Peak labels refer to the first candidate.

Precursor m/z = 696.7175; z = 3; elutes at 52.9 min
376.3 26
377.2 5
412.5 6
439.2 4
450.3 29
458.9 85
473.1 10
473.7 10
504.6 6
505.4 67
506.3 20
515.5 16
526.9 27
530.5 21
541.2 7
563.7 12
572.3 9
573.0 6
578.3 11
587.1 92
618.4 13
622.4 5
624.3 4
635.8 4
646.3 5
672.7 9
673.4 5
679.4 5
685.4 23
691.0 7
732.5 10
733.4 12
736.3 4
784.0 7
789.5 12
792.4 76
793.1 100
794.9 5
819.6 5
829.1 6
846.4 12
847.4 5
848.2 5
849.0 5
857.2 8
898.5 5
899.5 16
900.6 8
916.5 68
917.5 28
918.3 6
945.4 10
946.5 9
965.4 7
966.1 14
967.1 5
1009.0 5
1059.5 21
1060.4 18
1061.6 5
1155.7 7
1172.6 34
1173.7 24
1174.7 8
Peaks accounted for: {"376.3": "y1", "505.4": "y2", "618.4": "y3", "732.5": "y4", "819.6": "y5", "916.5": "y6", "458.9": "y6 2+", "515.5": "y7 2+", "572.3": "y8 2+", "646.3": "b6", "733.4": "b7", "846.4": "b8", "945.4": "b9", "473.7": "b9 2+", "1059.5": "b10", "530.5": "b10 2+", "1172.6": "b11", "587.1": "b11 2+", "792.4": "b15 2+", "857.2": "b16 2+", "898.5": "y6-H2O", "899.5": "y6-NH3", "506.3": "y2 isotope", "847.4": "b8 isotope", "900.6": "y6-NH3 isotope", "917.5": "y6 isotope", "1060.4": "b10 isotope", "1173.7": "b11 isotope"}
Shortlist:
1) C[+57.0215]PFGALSIVNLPSNLEK[+229.1629] (confidence 99%)
Theoretical neutral mass: 2087.1288 Da
Error: +0.9 ppm
Bond coverage: 11 of 16
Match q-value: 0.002
From protein: ATP-binding cassette sub-family E member 1 (ABCE1, P61221)
Location: 65-81
Order not fixed by the main ion series: C1-L6

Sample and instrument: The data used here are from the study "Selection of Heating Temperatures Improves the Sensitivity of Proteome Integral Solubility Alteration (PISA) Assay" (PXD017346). Species of origin: Homo sapiens. The sample: material: cell line lysate. The proteins had been digested by trypsin. Mass spectrometer Orbitrap Fusion, fragmentation CID. Fragments were measured at unit resolution, so match them within 0.5 m/z.